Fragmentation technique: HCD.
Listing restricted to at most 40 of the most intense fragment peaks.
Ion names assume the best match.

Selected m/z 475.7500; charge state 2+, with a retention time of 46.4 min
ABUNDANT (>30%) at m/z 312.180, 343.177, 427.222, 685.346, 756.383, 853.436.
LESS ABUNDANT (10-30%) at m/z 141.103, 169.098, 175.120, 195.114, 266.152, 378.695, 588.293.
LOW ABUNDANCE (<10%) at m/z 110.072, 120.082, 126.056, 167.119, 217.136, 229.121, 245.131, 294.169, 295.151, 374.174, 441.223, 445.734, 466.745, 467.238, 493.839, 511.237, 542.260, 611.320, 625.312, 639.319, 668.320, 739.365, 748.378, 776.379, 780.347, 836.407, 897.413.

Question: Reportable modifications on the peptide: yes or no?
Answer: No modifications to list.

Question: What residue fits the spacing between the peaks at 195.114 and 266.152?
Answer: The difference is 71.038, which corresponds to alanine (A), residue mass 71.037.

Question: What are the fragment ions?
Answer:
685.346 y5
853.436 y7
343.177 y5^2
427.222 y7^2
756.383 y6
312.180 y2
169.098 PA internal
175.120 y1
141.103 PA-CO internal
266.152 b3
195.114 b2
378.695 y6^2
588.293 y4
441.223 y3
639.319 b6
167.119 a2
776.379 b7
668.320 y5-NH3
217.136 PF-CO internal
374.174 PFE internal
467.238 precursor-NH3^2
110.072 H immonium
748.378 a7
836.407 y7-NH3
466.745 precursor-H2O^2
245.131 PF internal
611.320 a6
511.237 PFEH internal
295.151 y2-NH3
120.082 F immonium
294.169 y2-H2O

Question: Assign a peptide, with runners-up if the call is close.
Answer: PPAPFEHR
Match confidence: 99%

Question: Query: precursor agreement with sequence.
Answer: The calculated m/z is 475.7458, so the error is +8.9 ppm.